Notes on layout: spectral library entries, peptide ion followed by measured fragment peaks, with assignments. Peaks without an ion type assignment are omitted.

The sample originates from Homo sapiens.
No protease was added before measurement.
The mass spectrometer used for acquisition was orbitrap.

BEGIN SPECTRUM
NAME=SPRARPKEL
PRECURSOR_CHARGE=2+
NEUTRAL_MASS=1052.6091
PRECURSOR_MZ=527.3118
#m/e	Height	Annotation
157.098	2	a2
243.135	3	y2-H2O
341.194	1	b3
388.731	1	b7-NH3++
461.766	3	b8++
486.293	1	y4
518.309	1	parent-H2O++
551.306	5	b5-NH3
568.330	1	b5
665.386	2	b6
713.433	5	y6
776.455	3	b7-NH3
793.481	6	b7
852.506	4	y7-NH3
905.499	7	b8-NH3
949.560	7	y8-NH3
966.585	2	y8
1053.619	100	parent
END SPECTRUM
How sure: 99%

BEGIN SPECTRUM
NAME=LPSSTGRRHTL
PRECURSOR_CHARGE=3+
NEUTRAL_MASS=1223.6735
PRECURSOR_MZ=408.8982
#m/e	Height	Annotation
132.102	1	y1
157.098	4	int PS-CO
183.150	2	a2
185.093	2	int PS
215.140	2	y2-H2O
233.151	2	y2
239.114	1	int HT
352.198	1	y3-H2O
370.209	2	y3
412.231	1	y7-NH3++
455.747	2	y8-NH3++
498.772	3	y9-H2O++
499.263	7	y9-NH3++
722.408	3	y6-NH3
823.457	2	y7-NH3
910.488	4	y8-NH3
927.514	13	y8
997.520	9	y9-NH3
1014.545	96	y9
1076.566	4	b10-NH3
1111.599	100	y10
END SPECTRUM
How sure: 99%